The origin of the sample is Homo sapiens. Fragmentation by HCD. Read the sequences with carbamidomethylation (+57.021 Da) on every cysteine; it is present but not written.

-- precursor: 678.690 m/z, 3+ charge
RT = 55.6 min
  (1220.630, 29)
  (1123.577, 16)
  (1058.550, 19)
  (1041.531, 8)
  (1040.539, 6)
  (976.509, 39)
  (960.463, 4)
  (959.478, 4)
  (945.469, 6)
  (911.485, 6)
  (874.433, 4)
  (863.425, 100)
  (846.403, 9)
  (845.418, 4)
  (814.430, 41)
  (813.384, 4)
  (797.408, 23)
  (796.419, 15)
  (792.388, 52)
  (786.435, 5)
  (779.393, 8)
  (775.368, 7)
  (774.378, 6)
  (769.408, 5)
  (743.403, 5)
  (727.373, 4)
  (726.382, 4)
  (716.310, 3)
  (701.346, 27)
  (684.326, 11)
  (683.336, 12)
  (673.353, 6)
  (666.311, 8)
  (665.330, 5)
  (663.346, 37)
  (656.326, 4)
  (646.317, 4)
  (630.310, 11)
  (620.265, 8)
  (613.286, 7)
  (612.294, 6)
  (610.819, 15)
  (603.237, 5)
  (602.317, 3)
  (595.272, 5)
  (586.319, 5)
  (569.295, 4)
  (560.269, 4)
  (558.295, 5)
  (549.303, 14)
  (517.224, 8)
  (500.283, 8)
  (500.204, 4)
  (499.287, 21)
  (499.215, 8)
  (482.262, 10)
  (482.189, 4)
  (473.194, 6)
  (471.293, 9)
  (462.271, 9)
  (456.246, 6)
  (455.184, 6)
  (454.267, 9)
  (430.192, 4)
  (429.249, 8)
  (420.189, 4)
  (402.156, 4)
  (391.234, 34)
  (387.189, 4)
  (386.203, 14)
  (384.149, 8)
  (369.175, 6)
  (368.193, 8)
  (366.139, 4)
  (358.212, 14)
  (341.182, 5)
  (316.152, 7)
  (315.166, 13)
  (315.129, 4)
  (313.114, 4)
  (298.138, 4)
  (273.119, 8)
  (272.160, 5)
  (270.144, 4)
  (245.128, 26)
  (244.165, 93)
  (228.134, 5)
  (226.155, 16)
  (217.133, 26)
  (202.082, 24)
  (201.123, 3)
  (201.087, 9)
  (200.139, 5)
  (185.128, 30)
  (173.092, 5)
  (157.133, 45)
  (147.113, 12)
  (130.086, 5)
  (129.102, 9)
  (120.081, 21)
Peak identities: 147.113 [y1 +K]; 244.165 [y2 +P]; 391.234 [y3 +F]; 462.271 [y4 +A]; 549.303 [y5 +S]; 663.346 [y6 +N]; 792.388 [y7 +E]; 863.425 [y8 +A]; 976.509 [y9 +L]; 1123.577 [y10 +F]; 1220.630 [y11 +P]; 610.819 [y11 2+]; 185.128 [b2 +AL]; 272.160 [b3 +S]; 386.203 [b4 +N]; 499.287 [b5 +I]; 586.319 [b6 +S]; 701.346 [b7 +D]; 814.430 [b8 +L]; 911.485 [b9 +P]; 1058.550 [b10 +F]; 129.102 [y1-H2O]; 130.086 [y1-NH3]; 226.155 [y2-H2O]; 646.317 [y6-NH3]; 774.378 [y7-H2O]; 775.368 [y7-NH3]; 845.418 [y8-H2O]; 846.403 [y8-NH3]; 959.478 [y9-NH3]; 368.193 [b4-H2O]; 369.175 [b4-NH3]; 482.262 [b5-NH3]; 569.295 [b6-NH3]; 683.336 [b7-H2O]; 684.326 [b7-NH3]; 796.419 [b8-H2O]; 797.408 [b8-NH3]; 1040.539 [b10-H2O]; 1041.531 [b10-NH3]; 157.133 [a2]; 471.293 [a5]; 673.353 [a7]; 786.435 [a8]; 173.092 [internal-AE-CO]; 200.139 [internal-NI-CO]; 201.087 [internal-AE]; 201.123 [internal-LS]; 202.082 [internal-SN]; 217.133 [internal-PF-CO]; 228.134 [internal-NI]; 245.128 [internal-PF]; 273.119 [internal-NSA]; 298.138 [internal-ISD-H2O]; 315.129 [internal-AEN]; 315.166 [internal-LSN]; 316.152 [internal-ISD]; 358.212 [internal-LPF]; 420.189 [internal-NSAF]; 429.249 [internal-PFLA]; 430.192 [internal-NISD]; 558.295 [internal-PFLAE]; 120.081 [immonium F]
First choice: ALSNISDLPFLAENSAFPK
Match confidence: 0.99
Mods: none
Chemical formula: C93H144N22O29
Bond coverage: 17 of 18
Protein match: Ligand-dependent corepressor (LCOR, Q96JN0)
Order not shown by the fragments: A1-L2